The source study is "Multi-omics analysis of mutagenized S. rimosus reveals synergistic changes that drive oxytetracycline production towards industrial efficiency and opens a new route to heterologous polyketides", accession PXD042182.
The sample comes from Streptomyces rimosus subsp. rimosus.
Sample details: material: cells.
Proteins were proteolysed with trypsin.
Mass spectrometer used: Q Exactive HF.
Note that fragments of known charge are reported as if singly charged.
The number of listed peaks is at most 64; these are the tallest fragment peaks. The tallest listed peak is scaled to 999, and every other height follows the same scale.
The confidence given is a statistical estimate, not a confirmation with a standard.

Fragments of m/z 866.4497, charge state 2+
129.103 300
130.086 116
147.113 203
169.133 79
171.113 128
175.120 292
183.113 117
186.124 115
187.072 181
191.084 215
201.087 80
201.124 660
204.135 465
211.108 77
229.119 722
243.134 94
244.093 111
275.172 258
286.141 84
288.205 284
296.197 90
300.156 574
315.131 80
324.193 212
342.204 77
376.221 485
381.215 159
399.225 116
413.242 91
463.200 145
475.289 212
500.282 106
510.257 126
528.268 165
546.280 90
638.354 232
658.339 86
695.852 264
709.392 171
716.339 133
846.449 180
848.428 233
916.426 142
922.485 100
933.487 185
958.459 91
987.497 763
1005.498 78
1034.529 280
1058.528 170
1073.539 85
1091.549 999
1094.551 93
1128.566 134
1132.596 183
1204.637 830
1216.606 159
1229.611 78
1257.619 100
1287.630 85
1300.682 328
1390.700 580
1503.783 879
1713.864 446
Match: EVLGELGTSHAYVTAGK
Estimated probability: 99%
Mods: none
Elemental formula: C76H122N20O26
Matched intensity: 69%
Protein: Tricorn protease homolog (SRIMR7_24265, A0ABY3Z4S8)
Position in protein: 769-785
Species: Streptomyces rimosus
Measured neutral mass: 1730.885 Da
Residues the ladder does not order: E1-V2
Marked peaks: y11 = 1091.549 | y15 = 1503.783 | y12 = 1204.637 | b2 = 229.119 | a2 = 201.124 | y14 = 1390.700 | int(LGE) = 300.156 | y4 = 376.221 | y2 = 204.135 | y1-H2O = 129.103 | y10 = 1034.529 | y14++ = 695.852 | y3 = 275.172 | y6 = 638.354 | y5 = 475.289 | b3-H2O = 324.193 | y1 = 147.113 | y9 = 933.487 | int(GE) = 187.072 | y8 = 846.449 | y7 = 709.392 | b5 = 528.268 | b4-H2O = 381.215 | int(LG) = 171.113 | b5-H2O = 510.257 | y1-NH3 = 130.086 | b4 = 399.225 | y2-H2O = 186.124 | b12 = 1257.619 | int(EL) = 243.134 | b11 = 1094.551 | int(LGEL) = 413.242 | y11++ = 546.280 | y13-H2O++ = 658.339 | y11-H2O = 1073.539 | b10-H2O = 1005.498 | b2-H2O = 211.108 | b3 = 342.204